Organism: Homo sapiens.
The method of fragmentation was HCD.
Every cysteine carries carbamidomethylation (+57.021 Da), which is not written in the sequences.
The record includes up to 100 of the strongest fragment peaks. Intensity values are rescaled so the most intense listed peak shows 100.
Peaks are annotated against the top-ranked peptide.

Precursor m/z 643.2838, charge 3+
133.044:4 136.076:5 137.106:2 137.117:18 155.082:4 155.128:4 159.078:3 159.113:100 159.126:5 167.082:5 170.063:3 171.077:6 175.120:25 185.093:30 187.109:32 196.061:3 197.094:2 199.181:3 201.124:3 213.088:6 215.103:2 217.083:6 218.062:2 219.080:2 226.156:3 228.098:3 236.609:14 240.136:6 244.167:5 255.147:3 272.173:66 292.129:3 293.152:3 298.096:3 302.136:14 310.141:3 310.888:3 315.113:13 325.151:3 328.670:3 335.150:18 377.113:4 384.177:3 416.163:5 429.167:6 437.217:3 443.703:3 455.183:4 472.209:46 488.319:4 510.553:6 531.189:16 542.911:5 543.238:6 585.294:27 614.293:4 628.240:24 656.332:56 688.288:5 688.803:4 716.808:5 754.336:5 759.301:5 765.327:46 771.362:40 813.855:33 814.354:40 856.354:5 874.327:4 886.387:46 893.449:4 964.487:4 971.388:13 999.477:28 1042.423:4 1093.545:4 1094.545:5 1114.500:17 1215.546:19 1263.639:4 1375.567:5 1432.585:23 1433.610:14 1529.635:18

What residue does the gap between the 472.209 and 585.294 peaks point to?
gap=113.085; residue=leucine or isoleucine (L/I); residue mass=113.084

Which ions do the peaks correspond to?
133.04 is immonium C(cam) | 155.08 is int PG | 159.11 is a2 | 175.12 is y1 | 185.09 is int DP-CO | 187.11 is b2 | 213.09 is int DP | 215.10 is int VD | 217.08 is int TD | 218.06 is int GC | 228.10 is y3-NH3 2+ | 236.61 is y3 2+ | 293.15 is y4 2+ | 298.10 is int HC | 302.14 is b3 | 310.14 is int DPP | 315.11 is int PGC | 328.67 is y5 2+ | 335.15 is y2 | 377.11 is int CTD | 416.16 is int PGCT | 437.22 is int DALH | 443.70 is y7 2+ | 455.18 is y3-NH3 | 472.21 is y3 | 531.19 is int PGCTD | 542.91 is y14 3+ | 585.29 is y4 | 628.24 is int PPGCTD | 656.33 is y5 | 688.29 is y11 2+ | 716.81 is y12 2+ | 754.34 is y6-NH3 | 765.33 is y13 2+ | 771.36 is y6 | 813.86 is y14 2+ | 814.35 is b8 | 886.39 is y7 | 999.48 is y8 | 1114.50 is y9 | 1215.55 is y10 | 1375.57 is y11 | 1432.59 is y12 | 1529.64 is y13

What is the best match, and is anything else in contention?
{"SVDPPGCTDIDDALHCR": "99%"}